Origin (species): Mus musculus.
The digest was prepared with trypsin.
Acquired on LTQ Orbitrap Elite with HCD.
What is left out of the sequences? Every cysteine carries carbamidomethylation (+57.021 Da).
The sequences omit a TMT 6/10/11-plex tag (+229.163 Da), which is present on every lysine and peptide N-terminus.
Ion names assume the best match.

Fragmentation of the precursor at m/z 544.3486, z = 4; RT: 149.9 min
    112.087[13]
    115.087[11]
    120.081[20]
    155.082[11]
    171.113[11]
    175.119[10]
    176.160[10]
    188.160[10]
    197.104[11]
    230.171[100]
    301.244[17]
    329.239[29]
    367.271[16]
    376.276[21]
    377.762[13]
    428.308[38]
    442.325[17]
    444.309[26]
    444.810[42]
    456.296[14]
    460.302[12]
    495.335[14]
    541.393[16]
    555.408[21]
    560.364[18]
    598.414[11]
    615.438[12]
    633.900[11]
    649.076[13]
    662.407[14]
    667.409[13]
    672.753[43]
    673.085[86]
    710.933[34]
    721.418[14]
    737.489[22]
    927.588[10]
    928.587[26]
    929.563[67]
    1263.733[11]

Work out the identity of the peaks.
376.28 -> y1 +K | 367.27 -> y2²⁺ +K | 460.30 -> y4²⁺ +AD | 560.36 -> y6²⁺ +SI | 633.90 -> y7²⁺ +F | 662.41 -> y8²⁺ +G | 710.93 -> y9²⁺ +P | 329.24 -> b1 +V | 428.31 -> b2 +V | 541.39 -> b3 +L | 598.41 -> b4 +G | 377.76 -> b5²⁺ +R | 721.42 -> b12²⁺ | 737.49 -> b5-NH3 | 301.24 -> a1 | 112.09 -> imm R-NH3 | 120.08 -> imm F | 230.17 -> tag ion

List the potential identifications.
VVLGRPGFSIADKK
Reliability: confident, 99%

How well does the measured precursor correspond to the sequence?
The calculated m/z equals 544.3462; accordingly, the error equals +4.5 ppm.

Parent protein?
Large ribosomal subunit protein uL5 (Rpl11, Q9CXW4), residues 132 to 145.

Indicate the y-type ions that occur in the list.
y1, y2, y4, y6, y7, y8 and y9.

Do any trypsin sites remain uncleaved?
After K13; 1 in total.